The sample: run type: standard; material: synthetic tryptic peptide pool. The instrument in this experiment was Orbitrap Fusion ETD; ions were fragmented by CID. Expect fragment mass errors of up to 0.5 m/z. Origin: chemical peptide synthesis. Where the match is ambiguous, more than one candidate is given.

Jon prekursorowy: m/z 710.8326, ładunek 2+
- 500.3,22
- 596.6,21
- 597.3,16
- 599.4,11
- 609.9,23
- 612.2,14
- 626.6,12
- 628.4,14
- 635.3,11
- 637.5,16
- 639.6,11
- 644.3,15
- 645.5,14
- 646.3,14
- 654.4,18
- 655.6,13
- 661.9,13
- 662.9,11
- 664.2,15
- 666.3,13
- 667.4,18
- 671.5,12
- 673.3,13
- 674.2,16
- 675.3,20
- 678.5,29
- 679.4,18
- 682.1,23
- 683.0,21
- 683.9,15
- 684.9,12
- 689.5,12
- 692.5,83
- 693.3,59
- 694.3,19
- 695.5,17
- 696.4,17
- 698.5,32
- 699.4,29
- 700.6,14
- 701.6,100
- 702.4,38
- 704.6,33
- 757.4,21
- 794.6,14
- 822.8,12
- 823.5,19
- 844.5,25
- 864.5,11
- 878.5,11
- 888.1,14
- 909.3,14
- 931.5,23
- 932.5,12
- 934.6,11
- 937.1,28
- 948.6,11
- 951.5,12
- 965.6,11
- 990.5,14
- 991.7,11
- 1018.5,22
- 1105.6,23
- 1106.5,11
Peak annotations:
  500.3 y5
  757.4 y8 +GSL
  844.5 y9 +S
  931.5 y10 +S
  1018.5 y11 +S
  1105.6 y12 +S
  609.9 y13++ +L
  664.2 b7
  990.5 b11-H2O
  701.6 prec-H2O++
  932.5 y10 isotope
  991.7 b11-H2O isotope
  1106.5 y12 isotope
Shortlist:
  SDLSSSSGSLSLSHG (prob. 98%)
Modified residues: none; Chemical formula: C56H93N17O26; Precursor mass error: +2.0 ppm; Backbone bonds with an ion: 7 of 14; Peptide ends: one end was not made by the enzyme